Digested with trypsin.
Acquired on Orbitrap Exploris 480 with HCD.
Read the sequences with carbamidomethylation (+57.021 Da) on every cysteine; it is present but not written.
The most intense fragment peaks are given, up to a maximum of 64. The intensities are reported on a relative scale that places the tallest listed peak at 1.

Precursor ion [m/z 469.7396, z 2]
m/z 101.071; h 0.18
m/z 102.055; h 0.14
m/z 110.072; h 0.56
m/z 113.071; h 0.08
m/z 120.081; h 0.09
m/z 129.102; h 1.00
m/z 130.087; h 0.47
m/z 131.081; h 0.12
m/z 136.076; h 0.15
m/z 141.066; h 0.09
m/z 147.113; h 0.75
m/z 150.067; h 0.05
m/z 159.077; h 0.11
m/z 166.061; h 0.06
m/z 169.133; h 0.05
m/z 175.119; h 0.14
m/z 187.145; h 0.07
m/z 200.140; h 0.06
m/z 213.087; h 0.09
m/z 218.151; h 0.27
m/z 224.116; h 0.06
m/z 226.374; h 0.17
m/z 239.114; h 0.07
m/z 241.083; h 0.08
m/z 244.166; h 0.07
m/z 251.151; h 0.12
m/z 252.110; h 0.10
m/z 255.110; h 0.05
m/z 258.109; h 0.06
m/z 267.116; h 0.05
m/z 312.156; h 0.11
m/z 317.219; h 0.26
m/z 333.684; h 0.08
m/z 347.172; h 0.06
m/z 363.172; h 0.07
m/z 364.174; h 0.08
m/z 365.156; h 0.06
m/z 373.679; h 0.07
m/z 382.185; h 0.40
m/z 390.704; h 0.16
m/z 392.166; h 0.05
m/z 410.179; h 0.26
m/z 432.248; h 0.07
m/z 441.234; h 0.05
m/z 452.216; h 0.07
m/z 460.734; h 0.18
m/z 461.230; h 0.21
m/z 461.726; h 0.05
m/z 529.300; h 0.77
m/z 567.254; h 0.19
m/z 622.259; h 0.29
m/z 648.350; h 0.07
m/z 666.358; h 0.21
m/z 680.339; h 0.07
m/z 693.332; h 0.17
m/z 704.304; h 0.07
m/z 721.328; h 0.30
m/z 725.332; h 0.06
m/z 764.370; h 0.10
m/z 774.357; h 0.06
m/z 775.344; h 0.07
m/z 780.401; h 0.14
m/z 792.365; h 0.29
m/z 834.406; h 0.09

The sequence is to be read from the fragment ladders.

The uncharged mass of the precursor at m/z 469.7396 (2+) is 937.465 Da.

y ladder (C-terminus first), start = water + proton (19.018):
y1 147.113: +128.095 = K
y2 218.151: +71.038 = A
y3 317.219: +99.068 = V
y4 432.248: +115.029 = D
y5 529.300: +97.052 = P
y6 666.358: +137.058 = H
y7 780.401: +114.043 = N
From the last y ion to the intact peptide (MH+): 158.07 = a gap that fits A + S, or G + T (order open)

In the b series, reading runs from the N-terminus and begins at a proton (1.007):
b2 159.077: +158.070 = a gap that fits A + S, or G + T (order open)
b4 410.179: +251.102 = a gap that fits H + N (order open)
b6 622.259: +212.080 = a gap that fits D + P (order open)
b7 721.328: +99.069 = V
b8 792.365: +71.037 = A
Last b ion to whole peptide (MH+, less water): 128.10 = K

Together the steps give [158.070]NHPDVAK, with each open stretch written as its mass.

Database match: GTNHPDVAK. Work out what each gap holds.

- GT: calculated 158.069, observed 158.070
Calculated mass 937.462 Da; observed 937.465 Da.

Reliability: almost certain
Labelled peaks: 110.072 is imm H; 129.102 is y1-H2O; 130.087 is y1-NH3; 131.081 is a2; 141.066 is b2-H2O; 147.113 is y1; 159.077 is b2; 200.140 is y2-H2O; 213.087 is internal-PD; 218.151 is y2; 224.116 is internal-NH-CO; 252.110 is internal-NH; 255.110 is b3-H2O; 312.156 is internal-PDV; 317.219 is y3; 333.684 is y6 2+; 382.185 is a4; 390.704 is y7 2+; 392.166 is b4-H2O; 410.179 is b4; 432.248 is y4; 460.734 is p-H2O 2+; 461.230 is p-NH3 2+; 529.300 is y5; 622.259 is b6; 648.350 is y6-H2O; 666.358 is y6; 693.332 is a7; 704.304 is b7-NH3; 721.328 is b7; 764.370 is a8; 774.357 is b8-H2O; 775.344 is b8-NH3; 780.401 is y7; 792.365 is b8